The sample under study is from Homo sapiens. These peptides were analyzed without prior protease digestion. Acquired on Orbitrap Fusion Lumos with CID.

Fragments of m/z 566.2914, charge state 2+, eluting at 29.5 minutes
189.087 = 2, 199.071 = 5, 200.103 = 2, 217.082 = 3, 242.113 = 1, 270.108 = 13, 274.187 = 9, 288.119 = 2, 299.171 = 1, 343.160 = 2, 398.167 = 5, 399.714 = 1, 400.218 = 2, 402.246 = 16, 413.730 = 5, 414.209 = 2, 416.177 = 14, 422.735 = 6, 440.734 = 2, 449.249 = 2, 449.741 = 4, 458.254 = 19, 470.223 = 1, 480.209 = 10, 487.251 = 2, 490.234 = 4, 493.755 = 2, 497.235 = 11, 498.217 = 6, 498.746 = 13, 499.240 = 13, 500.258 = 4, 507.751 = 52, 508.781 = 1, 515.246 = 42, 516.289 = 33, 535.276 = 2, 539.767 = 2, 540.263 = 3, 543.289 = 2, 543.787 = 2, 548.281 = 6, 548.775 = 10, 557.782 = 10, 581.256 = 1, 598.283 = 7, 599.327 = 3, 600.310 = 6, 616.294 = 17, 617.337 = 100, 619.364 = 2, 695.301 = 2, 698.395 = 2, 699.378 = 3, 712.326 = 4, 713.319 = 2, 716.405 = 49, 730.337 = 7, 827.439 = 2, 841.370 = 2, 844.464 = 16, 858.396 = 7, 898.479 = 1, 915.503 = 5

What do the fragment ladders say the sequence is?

A precursor at m/z 566.2914 with charge 2+ means a neutral mass of 1130.568 Da.

The y series goes from the C-terminus, and its starting value is water plus a proton (19.018):
y2 274.187: +255.169 = a gap consistent with R + V
y3 402.246: +128.059 = Q
y4 516.289: +114.043 = N
y5 617.337: +101.048 = T
y6 716.405: +99.068 = V
y7 844.464: +128.059 = Q
y8 915.503: +71.039 = A
What is left from the last y ion to MH+: 216.07 = a gap consistent with D + T, or E + S

b-ion ladder, read starting at the N-terminus, from a single proton (1.007):
b2 217.082: +216.075 = a gap consistent with C + L/I, or D + T, or E + S
b3 288.119: +71.037 = A
b4 416.177: +128.058 = Q
b5 515.246: +99.069 = V
b6 616.294: +101.048 = T
b7 730.337: +114.043 = N
b8 858.396: +128.059 = Q
From the final b ion to the whole peptide (MH+ minus water): 255.17 = a gap consistent with R + V

From these steps alone: [216.075 Da]AQVTNQ[255.169 Da].

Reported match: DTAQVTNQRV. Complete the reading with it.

Gap 216.075 -> DT (216.075)
Gap 255.169 -> RV (255.170)
The peptide's calculated mass is 1130.568 Da.

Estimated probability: 99%
Assignments:
| m/z | ion |
|---|---|
| 189.087 | a2 |
| 199.071 | b2-H2O |
| 200.103 | int(AQ) |
| 217.082 | b2 |
| 270.108 | b3-H2O |
| 274.187 | y2 |
| 288.119 | b3 |
| 299.171 | int(AQV) |
| 398.167 | b4-H2O |
| 400.218 | int(TAQV) |
| 402.246 | y3 |
| 413.730 | y7-H2O 2+ |
| 416.177 | b4 |
| 422.735 | y7 2+ |
| 449.249 | y8-H2O 2+ |
| 449.741 | y8-NH3 2+ |
| 458.254 | y8 2+ |
| 487.251 | a5 |
| 497.235 | b5-H2O |
| 498.217 | b5-NH3 |
| 498.746 | b9-H2O 2+ |
| 499.240 | b9-NH3 2+ |
| 500.258 | int(TNQR) |
| 507.751 | b9 2+ |
| 508.781 | y9 2+ |
| 515.246 | b5 |
| 516.289 | y4 |
| 557.782 | prec-NH3 2+ |
| 598.283 | b6-H2O |
| 599.327 | y5-H2O |
| 600.310 | y5-NH3 |
| 616.294 | b6 |
| 617.337 | y5 |
| 698.395 | y6-H2O |
| 699.378 | y6-NH3 |
| 712.326 | b7-H2O |
| 716.405 | y6 |
| 730.337 | b7 |
| 827.439 | y7-NH3 |
| 841.370 | b8-NH3 |
| 844.464 | y7 |
| 858.396 | b8 |
| 898.479 | y8-NH3 |
| 915.503 | y8 |